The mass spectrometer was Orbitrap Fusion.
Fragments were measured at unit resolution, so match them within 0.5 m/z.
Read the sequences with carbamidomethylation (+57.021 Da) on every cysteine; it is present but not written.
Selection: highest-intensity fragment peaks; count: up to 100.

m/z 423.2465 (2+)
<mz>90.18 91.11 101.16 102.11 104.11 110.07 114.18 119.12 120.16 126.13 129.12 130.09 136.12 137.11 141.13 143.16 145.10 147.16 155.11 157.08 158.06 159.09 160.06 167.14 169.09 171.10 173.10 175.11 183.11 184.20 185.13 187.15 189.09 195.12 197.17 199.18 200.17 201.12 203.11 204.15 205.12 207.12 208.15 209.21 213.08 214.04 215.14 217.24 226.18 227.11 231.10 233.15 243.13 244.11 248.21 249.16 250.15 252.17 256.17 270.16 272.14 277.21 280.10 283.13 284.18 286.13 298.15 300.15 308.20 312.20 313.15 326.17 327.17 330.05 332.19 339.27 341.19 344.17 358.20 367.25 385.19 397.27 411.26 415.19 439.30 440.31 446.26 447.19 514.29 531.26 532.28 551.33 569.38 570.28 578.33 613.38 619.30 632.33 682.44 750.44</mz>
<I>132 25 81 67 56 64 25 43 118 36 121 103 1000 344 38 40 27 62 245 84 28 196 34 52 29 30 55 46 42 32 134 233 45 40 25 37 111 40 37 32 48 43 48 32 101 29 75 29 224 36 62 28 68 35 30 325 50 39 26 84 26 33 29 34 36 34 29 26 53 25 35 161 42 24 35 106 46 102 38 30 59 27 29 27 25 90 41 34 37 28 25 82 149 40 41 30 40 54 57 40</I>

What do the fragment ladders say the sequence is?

With m/z 423.2465 and charge 2+, the precursor has a neutral mass of 844.478 Da.

From a start of water plus a proton (19.018), the y ions read from the C-terminal end:
y 155.11: +136.09 = residues not identified by this step
y 226.18: +71.07 = A
y 339.27: +113.09 = L/I
y 440.31: +101.04 = T
y 569.38: +129.07 = E
y 682.44: +113.06 = L/I
Remaining mass between the last y ion and MH+: 163.05 = Y

From these steps alone: YLETLA<gap 136.09>. L = Leu or Ile.

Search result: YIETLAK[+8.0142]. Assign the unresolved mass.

136.09: K[+8.0142], 136.109 by calculation
Its calculated mass is 844.479 Da, and the precursor gives 844.478.

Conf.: 0.99
Annotation: 249.16 a2, 155.11 y1, 226.18 y2, 569.38 y5, 339.27 y3, 440.31 y4, 551.33 y5-H2O, 682.44 y6, 208.15 y2-H2O, 570.28 y5 M+1, 277.21 b2